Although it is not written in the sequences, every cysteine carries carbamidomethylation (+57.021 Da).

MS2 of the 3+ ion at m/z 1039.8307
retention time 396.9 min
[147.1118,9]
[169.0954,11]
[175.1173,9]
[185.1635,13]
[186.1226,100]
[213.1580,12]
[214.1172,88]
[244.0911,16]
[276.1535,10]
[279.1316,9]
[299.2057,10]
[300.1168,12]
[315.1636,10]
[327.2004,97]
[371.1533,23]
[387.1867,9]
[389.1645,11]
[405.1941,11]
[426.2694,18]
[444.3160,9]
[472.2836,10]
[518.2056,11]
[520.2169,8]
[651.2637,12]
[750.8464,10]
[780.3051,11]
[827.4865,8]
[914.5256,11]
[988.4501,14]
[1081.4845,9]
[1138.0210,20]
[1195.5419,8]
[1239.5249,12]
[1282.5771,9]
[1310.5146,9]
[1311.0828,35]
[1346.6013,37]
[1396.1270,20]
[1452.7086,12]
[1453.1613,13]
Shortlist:
1. NVLVAGSSDIGEPIRDLAAECGLEMDEEK	99%
Share of listed intensity explained: 76%
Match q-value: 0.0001
Protein: Dolichyl-diphosphooligosaccharide--protein glycosyltransferase 48 kDa subunit (TRIADDRAFT_37905, B3S0A3)
Order not fixed by the main ion series: N1-V2, G11-E12, P13-A18, A19-L23
Ions assigned:
[147.1118,9] (y(1))
[169.0954,11] (unknown)
[175.1173,9] (unknown)
[185.1635,13] (int(VL-CO))
[186.1226,100] (a(2))
[213.1580,12] (int(VL))
[214.1172,88] (b(2))
[244.0911,16] (unknown)
[276.1535,10] (y(2))
[279.1316,9] (unknown)
[299.2057,10] (a(3))
[300.1168,12] (unknown)
[315.1636,10] (int(VAGS))
[327.2004,97] (b(3))
[371.1533,23] (unknown)
[387.1867,9] (y(3)-H2O)
[389.1645,11] (unknown)
[405.1941,11] (y(3))
[426.2694,18] (b(4))
[444.3160,9] (unknown)
[472.2836,10] (unknown)
[518.2056,11] (unknown)
[520.2169,8] (y(4))
[651.2637,12] (y(5))
[750.8464,10] (unknown)
[780.3051,11] (y(6))
[827.4865,8] (unknown)
[914.5256,11] (unknown)
[988.4501,14] (y(17)++)
[1081.4845,9] (y(19)++)
[1138.0210,20] (y(20)++)
[1195.5419,8] (y(21)++)
[1239.5249,12] (unknown)
[1282.5771,9] (y(23)++)
[1310.5146,9] (y(11))
[1311.0828,35] (y(24)++)
[1346.6013,37] (y(25)++)
[1396.1270,20] (y(26)++)
[1452.7086,12] (unknown)
[1453.1613,13] (unknown)

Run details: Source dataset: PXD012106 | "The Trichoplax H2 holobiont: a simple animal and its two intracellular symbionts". Biological source: Trichoplax sp. H2. The digesting enzyme was trypsin. Data were collected with HCD fragmentation on Q Exactive.